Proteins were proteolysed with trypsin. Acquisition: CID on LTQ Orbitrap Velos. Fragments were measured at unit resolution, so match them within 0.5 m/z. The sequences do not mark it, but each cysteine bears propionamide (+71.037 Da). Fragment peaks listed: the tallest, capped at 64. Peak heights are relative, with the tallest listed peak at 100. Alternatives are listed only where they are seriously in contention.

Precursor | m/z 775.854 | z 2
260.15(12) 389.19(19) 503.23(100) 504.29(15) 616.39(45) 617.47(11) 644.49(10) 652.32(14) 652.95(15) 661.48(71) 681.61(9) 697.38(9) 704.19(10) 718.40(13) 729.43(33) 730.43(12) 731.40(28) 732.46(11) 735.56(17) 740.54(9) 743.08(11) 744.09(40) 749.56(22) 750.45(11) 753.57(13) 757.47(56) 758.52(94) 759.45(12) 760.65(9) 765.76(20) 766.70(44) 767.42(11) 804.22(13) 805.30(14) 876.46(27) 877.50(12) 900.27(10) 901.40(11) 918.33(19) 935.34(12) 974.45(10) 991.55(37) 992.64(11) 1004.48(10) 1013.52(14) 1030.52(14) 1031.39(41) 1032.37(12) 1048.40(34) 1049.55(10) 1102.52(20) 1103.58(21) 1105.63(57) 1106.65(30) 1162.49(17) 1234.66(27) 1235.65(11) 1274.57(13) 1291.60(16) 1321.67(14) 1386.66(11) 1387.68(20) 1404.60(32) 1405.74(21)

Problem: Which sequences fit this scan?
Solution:
1) DNSENDM(+15.99)LLNEIK | 0.99

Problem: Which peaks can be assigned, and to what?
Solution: y2+ 260.15, y3+ 389.19, y4+ 503.23, y4+ isotope 504.29, y5+ 616.39, y5+ isotope 617.47, y11++ 661.48, y12++ 718.40, y6+ 729.43, y6+ isotope 730.43, precursor-H2O++ 766.70, b7-H2O+ 804.22, b7-NH3+ 805.30, y7+ 876.46, y7+ isotope 877.50, b8-NH3+ 918.33, b8+ 935.34, y8-NH3+ 974.45, y8+ 991.55, y8+ isotope 992.64, b9-NH3+ 1031.39, b9-NH3+ isotope 1032.37, b9+ 1048.40, b9+ isotope 1049.55, y9+ 1105.63, y9+ isotope 1106.65, b10+ 1162.49, y10+ 1234.66, y10+ isotope 1235.65, b11-NH3+ 1274.57, b11+ 1291.60, y11+ 1321.67, b12-H2O+ 1386.66, b12+ 1404.60, b12+ isotope 1405.74

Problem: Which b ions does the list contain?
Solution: b8, b9, b10, b11 and b12.

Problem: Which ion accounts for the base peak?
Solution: At m/z 503.23: y4+, corresponding to the last 4 residues (NEIK), charge 1+.